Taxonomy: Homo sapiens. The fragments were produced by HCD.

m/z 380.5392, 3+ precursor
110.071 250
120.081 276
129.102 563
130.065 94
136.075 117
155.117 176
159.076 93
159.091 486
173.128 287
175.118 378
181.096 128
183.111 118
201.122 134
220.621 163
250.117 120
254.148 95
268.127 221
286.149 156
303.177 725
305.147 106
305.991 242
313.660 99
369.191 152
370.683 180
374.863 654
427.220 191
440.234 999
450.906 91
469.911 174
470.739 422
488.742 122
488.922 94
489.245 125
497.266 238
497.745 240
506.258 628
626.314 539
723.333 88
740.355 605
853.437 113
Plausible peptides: {"KASLNWHQR": "firm"}
Precursor error: -3.3 ppm; Backbone bonds with an ion: 8 of 8; From protein: Zinc finger protein 692 (ZNF692, Q9BU19); Location: 429-437; Species: Homo sapiens; Measured neutral mass: 1138.596 Da
Ions assigned: 110.071 [imm H] | 159.076 [internal-AS] | 159.091 [imm W] | 173.128 [internal-SL-CO] | 175.118 [y1] | 183.111 [b2-NH3] | 201.122 [internal-SL] | 220.621 [y3²⁺] | 286.149 [y2-NH3] | 303.177 [y2] | 305.147 [y4-NH3²⁺] | 313.660 [y4²⁺] | 370.683 [y5²⁺] | 374.863 [prec-NH3³⁺] | 427.220 [y6²⁺] | 440.234 [y3] | 470.739 [y7²⁺] | 497.266 [b5-NH3] | 497.745 [y8-NH3²⁺] | 506.258 [y8²⁺] | 626.314 [y4] | 723.333 [y5-NH3] | 740.355 [y5] | 853.437 [y6]